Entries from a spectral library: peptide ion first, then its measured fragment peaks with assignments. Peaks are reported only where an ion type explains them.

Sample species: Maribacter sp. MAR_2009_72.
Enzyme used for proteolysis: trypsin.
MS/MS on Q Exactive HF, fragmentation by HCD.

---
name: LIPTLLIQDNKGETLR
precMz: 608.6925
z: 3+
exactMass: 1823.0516
mz_values: [171.113,175.119,181.097,183.149,199.108,199.181,211.144,227.175,294.181,312.192,389.250,397.281,425.276,522.264,530.772,533.303,575.315,587.315,643.857,700.397,750.923,799.449,817.454,932.478,1060.539,1173.624,1286.708]
intensity_values: [309,145,246,409,292,999,284,312,282,305,140,126,323,135,125,342,378,338,341,449,437,617,203,277,450,321,122]
label: ["internal PT-CO","y1","internal PT-H2O","internal IP-CO","internal PT","a2","internal IP","b2","internal IPT-H2O","internal IPT","y3","a4","b4","y9-NH3++","y9++","y14+++","y5","y10++","y11++","y12++","y13++","y14++","y7","y8","y9","y10","y11"]
Confidence in the match: confident

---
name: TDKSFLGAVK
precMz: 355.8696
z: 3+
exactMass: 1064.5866
mz_values: [74.060,84.081,86.097,120.081,129.102,130.086,147.113,242.149,244.130,246.180,317.217,374.239,561.266,579.276,721.420]
intensity_values: [210,478,999,365,639,322,527,49,61,176,50,467,85,96,59]
label: ["y1++","immonium K-NH3","immonium L/I","immonium F","y1-H2O","y1-NH3","y1","internal LGA","internal DK","y2","y3","y4","b5-H2O","b5","y7"]
Confidence in the match: confident